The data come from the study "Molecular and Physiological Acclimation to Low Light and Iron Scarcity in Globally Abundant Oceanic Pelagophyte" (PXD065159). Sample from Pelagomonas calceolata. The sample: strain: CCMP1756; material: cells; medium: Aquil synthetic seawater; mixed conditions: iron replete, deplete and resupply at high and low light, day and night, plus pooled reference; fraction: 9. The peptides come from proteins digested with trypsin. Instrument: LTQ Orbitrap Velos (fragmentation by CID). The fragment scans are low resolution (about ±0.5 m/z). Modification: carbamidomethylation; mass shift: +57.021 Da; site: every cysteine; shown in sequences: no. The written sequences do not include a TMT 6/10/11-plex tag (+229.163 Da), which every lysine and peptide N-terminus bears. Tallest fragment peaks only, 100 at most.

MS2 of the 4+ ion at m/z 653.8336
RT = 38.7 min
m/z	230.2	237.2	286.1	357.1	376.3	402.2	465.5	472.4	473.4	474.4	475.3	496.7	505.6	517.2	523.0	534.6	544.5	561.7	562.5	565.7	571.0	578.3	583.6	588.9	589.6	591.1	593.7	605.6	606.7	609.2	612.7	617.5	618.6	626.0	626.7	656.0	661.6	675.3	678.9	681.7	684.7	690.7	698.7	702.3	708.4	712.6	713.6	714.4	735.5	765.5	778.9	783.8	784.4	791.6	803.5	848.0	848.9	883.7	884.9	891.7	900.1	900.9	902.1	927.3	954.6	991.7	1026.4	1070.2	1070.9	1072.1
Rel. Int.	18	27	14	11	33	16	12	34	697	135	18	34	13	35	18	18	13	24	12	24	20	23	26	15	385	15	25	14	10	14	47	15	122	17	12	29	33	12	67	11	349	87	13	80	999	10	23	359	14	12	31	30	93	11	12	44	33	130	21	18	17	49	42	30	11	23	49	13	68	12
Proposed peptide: EVCEDEMSKQASESAPK [almost certain]
Theoretical neutral mass: 2611.3078 Da
Explained intensity: 28%
Bonds covered: 7 of 16
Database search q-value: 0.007
Order not fixed by the main ion series: E1-C3, E4-S8, K9-Q10, E13-A15
What each peak is: y1 at 376.3, y2 at 473.4, y9++ at 702.3, b3 at 618.6, b10++ at 848.0, b11++ at 883.7, b12++ at 927.3, b15++ at 1070.9, y2 isotope at 474.4